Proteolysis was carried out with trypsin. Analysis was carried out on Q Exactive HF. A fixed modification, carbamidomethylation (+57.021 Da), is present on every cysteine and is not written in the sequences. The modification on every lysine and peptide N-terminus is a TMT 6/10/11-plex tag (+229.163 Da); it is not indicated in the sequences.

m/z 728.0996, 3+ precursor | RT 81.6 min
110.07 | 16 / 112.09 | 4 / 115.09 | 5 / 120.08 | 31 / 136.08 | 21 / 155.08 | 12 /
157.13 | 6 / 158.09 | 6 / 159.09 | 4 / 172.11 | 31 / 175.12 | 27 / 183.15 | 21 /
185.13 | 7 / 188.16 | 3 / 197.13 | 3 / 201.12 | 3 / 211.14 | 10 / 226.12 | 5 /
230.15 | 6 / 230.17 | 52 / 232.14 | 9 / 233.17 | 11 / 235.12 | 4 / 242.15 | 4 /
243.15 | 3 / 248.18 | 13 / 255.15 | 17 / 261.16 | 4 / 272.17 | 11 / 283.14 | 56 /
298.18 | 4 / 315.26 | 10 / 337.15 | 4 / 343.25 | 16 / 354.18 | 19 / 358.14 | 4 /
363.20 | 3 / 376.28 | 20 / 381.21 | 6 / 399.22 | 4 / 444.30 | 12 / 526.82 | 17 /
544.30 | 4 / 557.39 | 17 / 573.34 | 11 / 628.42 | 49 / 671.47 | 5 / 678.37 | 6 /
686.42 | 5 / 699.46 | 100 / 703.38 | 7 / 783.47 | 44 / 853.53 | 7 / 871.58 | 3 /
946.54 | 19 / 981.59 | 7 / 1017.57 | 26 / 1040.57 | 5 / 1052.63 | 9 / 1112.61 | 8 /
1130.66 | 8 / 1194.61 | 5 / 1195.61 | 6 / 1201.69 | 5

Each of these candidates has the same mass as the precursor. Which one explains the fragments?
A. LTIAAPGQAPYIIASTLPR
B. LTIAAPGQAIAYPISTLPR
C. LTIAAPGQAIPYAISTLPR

LTIAAPGQAIAYPISTLPR, option B. Per candidate, the matched b and y ions number 13 for A, 17 for B and 15 for C.

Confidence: secure
Ions assigned: {"y1": 175.12, "y2": 272.17, "y5": 573.34, "y6": 686.42, "y7": 783.47, "y8": 946.54, "y9": 1017.57, "y10": 1130.66, "y11": 1201.69, "b1": 343.25, "b2": 444.30, "b3": 557.39, "b4": 628.42, "b5": 699.46, "b7": 853.53, "b8": 981.59, "b9": 1052.63, "y1-NH3": 158.09, "y2-NH3": 255.15, "a1": 315.26, "a5": 671.47, "internal PG": 155.08, "internal IA-CO": 157.13, "internal PI-CO": 183.15, "internal IA": 185.13, "internal IS": 201.12, "internal PI": 211.14, "internal APG": 226.12, "internal PGQ": 283.14, "internal PIS": 298.18, "internal APGQ": 354.18, "internal PIST": 399.22, "imm R-NH3": 112.09, "imm Y": 136.08, "tag ion": 230.17}